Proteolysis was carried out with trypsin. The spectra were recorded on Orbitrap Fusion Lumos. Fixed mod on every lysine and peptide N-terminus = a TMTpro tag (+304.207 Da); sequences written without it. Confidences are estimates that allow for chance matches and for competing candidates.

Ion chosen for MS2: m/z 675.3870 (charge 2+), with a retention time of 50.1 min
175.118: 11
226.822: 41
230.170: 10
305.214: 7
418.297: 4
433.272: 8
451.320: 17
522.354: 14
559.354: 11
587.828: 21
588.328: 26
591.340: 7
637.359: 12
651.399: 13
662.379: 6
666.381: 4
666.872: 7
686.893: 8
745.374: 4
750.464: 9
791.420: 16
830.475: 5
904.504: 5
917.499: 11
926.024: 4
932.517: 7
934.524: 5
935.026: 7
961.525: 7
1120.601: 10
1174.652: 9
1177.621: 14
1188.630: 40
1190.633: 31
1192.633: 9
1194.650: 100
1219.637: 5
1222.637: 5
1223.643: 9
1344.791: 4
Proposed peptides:
- QSAAELGLTR	99%
Modified residues: only the fixed ones; Elemental formula: C51[13C]7H101N15[15N]2O19; Mass error: -3.0 ppm; Backbone bonds with an ion: 8 of 9; Observed mass: 1348.759 Da
Ions assigned:
* 175.118 = y1
* 305.214 = cleaved tag
* 433.272 = b1
* 559.354 = y5
* 591.340 = b3
* 662.379 = b4
* 666.381 = p-H2O++
* 666.872 = p-NH3++
* 791.420 = b5
* 830.475 = y8
* 904.504 = b6
* 917.499 = y9
* 961.525 = b7